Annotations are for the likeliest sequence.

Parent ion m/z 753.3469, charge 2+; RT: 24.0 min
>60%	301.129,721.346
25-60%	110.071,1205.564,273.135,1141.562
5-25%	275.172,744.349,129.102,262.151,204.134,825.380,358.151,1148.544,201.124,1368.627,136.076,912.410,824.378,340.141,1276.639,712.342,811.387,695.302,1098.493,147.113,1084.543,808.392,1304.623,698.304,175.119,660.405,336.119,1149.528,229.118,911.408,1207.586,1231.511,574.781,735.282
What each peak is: 147.113 (y1 +K), 204.134 (y2 +G), 275.172 (y3 +A), 695.302 (y7), 808.392 (y8 +L), 1148.544 (y11 +PGW), 1205.564 (y12 +G), 1368.627 (y13 +Y), 301.129 (b2 +HY), 358.151 (b3 +G), 698.304 (b6 +PGW), 811.387 (b7 +L), 1231.511 (b11), 129.102 (y1-H2O), 1084.543 (y11-CH4SO), 1141.562 (y12-CH4SO), 1304.623 (y13-CH4SO), 340.141 (b3-H2O), 1098.493 (b10-H2O), 273.135 (a2), 721.346 (precursor-CH4SO++), 201.124 (int LS), 110.071 (Imm-H), 136.076 (Imm-Y)
Peptide call: HYGPGWLSM[Oxidation]AN[Deamidated]AGK - 95%
Chemical formula: C67H96N18O20S
Mass error: +1.6 ppm
Explained intensity: 76%
Bond coverage: 8 of 13
Residues the ladder does not order: P4-W6, S8-N11

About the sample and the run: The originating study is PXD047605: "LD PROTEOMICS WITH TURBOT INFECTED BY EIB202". The sample was taken from Scophthalmus maximus. Experimental condition: material: liver lipid droplets; time: 48 hours post-injection; treatment: PBS injection (control). The proteins were cleaved with trypsin. Spectra were recorded on Q Exactive HF using HCD fragmentation.